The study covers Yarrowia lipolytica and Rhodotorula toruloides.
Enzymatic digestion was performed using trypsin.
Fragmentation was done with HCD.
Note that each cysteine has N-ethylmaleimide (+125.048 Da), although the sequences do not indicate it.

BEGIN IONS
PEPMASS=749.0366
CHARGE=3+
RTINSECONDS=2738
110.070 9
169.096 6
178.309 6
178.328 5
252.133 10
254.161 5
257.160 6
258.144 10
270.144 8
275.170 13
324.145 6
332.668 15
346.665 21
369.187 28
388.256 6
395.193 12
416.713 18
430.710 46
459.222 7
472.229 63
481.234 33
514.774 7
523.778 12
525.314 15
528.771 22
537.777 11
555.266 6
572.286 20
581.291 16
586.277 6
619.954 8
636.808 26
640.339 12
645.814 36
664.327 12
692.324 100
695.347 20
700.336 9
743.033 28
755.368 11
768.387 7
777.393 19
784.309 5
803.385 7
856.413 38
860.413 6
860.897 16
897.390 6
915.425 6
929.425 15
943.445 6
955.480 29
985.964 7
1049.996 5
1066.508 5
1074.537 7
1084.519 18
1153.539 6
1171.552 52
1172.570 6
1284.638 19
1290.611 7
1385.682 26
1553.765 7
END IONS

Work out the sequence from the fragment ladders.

The precursor ion (m/z 749.0366, charge 3+) has a neutral mass of 2244.088 Da.

y series, reading in from the C-terminus, initial value water plus a proton (19.018):
y2 275.170: +256.152 = a gap that fits K + Q (order open)
y3 388.256: +113.086 = L/I
y4 525.314: +137.058 = H
y5 640.339: +115.025 = D
y6 755.368: +115.029 = D
y7 856.413: +101.045 = T
y8 955.480: +99.067 = V
y9 1084.519: +129.039 = E
y10 1171.552: +87.033 = S
y11 1284.638: +113.086 = L/I
y12 1385.682: +101.044 = T
y14 1553.765: +168.083 = a gap that fits A + P (order open)
MH+ - last y ion: 691.33 = a gap, not read here

The b ions, taken from the N-terminus, build up from a proton (1.007):
b2 254.161: +253.154 = a gap that fits P + R (order open)
b3 369.187: +115.026 = D
b4 555.266: +186.079 = W
b5 692.324: +137.058 = H
b7 860.413: +168.089 = a gap that fits A + P (order open)
b9 1074.537: +214.124 = a gap that fits L/I + T (order open)
b11 1290.611: +216.074 = a gap that fits D + T, or E + S (order open)

Combined: {253.154}DWH{168.089}TLSEVTDDHL{256.152}. These steps give only the mass of each gap. Leu and Ile weigh the same, so both are written L.

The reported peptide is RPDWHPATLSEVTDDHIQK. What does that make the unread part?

253.154 Da is RP, whose residues add up to 253.154.
168.089 Da is PA, whose residues add up to 168.090.
256.152 Da is QK, whose residues add up to 256.154.
The peptide's calculated mass is 2244.092 Da.

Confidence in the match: 0.99
Peaks accounted for: 692.324 -> b5 | 472.229 -> b8-H2O++ | 1171.552 -> y10 | 430.710 -> b7++ | 856.413 -> y7 | 645.814 -> b11++ | 481.234 -> b8++ | 955.480 -> y8 | 743.033 -> p-H2O+++ | 369.187 -> b3 | 636.808 -> b11-H2O++ | 1385.682 -> y12 | 528.771 -> b9-H2O++ | 346.665 -> b5++ | 695.347 -> b12++ | 572.286 -> b10-H2O++ | 1284.638 -> y11 | 777.393 -> y14++ | 1084.519 -> y9 | 860.897 -> b15++ | 581.291 -> b10++ | 929.425 -> b16++ | 525.314 -> y4 | 275.170 -> y2 | 640.339 -> y5 | 664.327 -> a5 | 395.193 -> b6++ | 755.368 -> y6 | 537.777 -> b9++ | 252.133 -> PAT-H2O internal | 258.144 -> y2-NH3 | 110.070 -> imm. H | 270.144 -> PAT internal | 803.385 -> b14++ | 1553.765 -> y14 | 768.387 -> y14-H2O++ | 1074.537 -> b9 | 1290.611 -> b11 | 985.964 -> b17++ | 860.413 -> b7 | 257.160 -> y2-H2O | 586.277 -> y10++ | 169.096 -> PA internal | 324.145 -> WH internal | 388.256 -> y3 | 1153.539 -> y10-H2O | 555.266 -> b4 | 943.445 -> b8-H2O | 254.161 -> b2 | 1049.996 -> b18++ | 1066.508 -> y9-H2O